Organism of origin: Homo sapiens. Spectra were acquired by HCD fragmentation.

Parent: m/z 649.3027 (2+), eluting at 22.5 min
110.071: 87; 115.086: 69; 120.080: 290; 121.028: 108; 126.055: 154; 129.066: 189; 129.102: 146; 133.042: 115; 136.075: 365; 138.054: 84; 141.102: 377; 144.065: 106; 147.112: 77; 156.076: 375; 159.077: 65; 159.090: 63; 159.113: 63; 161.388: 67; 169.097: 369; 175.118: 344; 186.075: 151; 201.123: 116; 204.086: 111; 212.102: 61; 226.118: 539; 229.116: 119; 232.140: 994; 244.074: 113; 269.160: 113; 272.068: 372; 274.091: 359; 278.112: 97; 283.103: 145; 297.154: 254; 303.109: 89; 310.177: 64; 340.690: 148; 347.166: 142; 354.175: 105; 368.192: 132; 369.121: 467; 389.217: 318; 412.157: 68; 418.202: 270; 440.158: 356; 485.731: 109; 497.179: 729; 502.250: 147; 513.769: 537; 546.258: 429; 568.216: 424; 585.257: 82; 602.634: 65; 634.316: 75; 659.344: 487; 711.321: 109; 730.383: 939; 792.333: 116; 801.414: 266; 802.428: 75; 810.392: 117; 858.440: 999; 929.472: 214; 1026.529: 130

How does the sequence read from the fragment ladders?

Precursor: m/z 649.3027; charge: 2+; neutral mass: 1296.591 Da.

y ladder, read from the C-terminal end, beginning with water plus a proton (19.018):
y1 175.118: +156.100 = R
y2 232.140: +57.022 = G
y3 347.166: +115.026 = D
y4 418.202: +71.036 = A
y5 546.258: +128.056 = Q
y6 659.344: +113.086 = L/I
y7 730.383: +71.039 = A
y8 801.414: +71.031 = A
y9 858.440: +57.026 = G
y10 929.472: +71.032 = A
y11 1026.529: +97.057 = P
Gap from the last y ion to MH+: 271.07 = a gap (residues unknown)

b series from the N-terminal end, starting value H+ (1.007):
b? 272.068: +271.061 = a gap (residues unknown)
b? 369.121: +97.053 = P
b? 440.158: +71.037 = A
b? 497.179: +57.021 = G
b? 568.216: +71.037 = A

That gives [gap 271.061]PAGAALQADGR; these steps do not settle the rest. Mass does not tell L from I, so L stands for either.

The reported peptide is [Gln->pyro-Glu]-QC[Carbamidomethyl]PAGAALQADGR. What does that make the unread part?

[Gln->pyro-Glu]-QC[Carbamidomethyl] weighs 271.063, for the gap of 271.061.
Peptide mass: 1296.588 Da (calculated).

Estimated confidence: very strong
Fragment assignments: 175.12 -> y1, 232.14 -> y2, 347.17 -> y3, 418.20 -> y4, 546.26 -> y5, 659.34 -> y6, 730.38 -> y7, 801.41 -> y8, 858.44 -> y9, 929.47 -> y10, 1026.53 -> y11, 513.77 -> y11++, 272.07 -> b2, 369.12 -> b3, 440.16 -> b4, 497.18 -> b5, 568.22 -> b6, 244.07 -> a2, 129.07 -> internal AG, 141.10 -> internal PA-CO, 169.10 -> internal PA, 226.12 -> internal PAG, 297.15 -> internal PAGA, 368.19 -> internal PAGAA, 133.04 -> C(cam) immonium